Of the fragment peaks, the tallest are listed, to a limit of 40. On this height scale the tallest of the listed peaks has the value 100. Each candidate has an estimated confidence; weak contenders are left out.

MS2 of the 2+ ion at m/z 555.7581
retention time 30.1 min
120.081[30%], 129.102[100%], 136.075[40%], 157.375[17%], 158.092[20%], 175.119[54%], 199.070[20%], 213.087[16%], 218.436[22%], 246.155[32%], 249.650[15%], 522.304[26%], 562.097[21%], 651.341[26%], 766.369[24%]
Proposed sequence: QSEDELYAR
ID confidence: 99%
Chemical formula: C46H71N13O19
Theoretical neutral mass: 1109.4989 Da
Precursor error: +2.5 ppm
Share of listed intensity explained: 52%
Cleavages seen: 5 of 8
Peak labels: y1 at 175.119, y2 at 246.155, y4 at 522.304, y5 at 651.341, y6 at 766.369, y1-NH3 at 158.092, b2-NH3 at 199.070, immonium Y at 136.075

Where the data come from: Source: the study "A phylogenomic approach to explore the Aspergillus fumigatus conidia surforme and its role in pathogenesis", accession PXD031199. Conditions of this sample: material: conidial surface peptides (trypsin shaving); medium: potato dextrose agar. Enzyme used for proteolysis: trypsin. Instrument used: Q Exactive HF.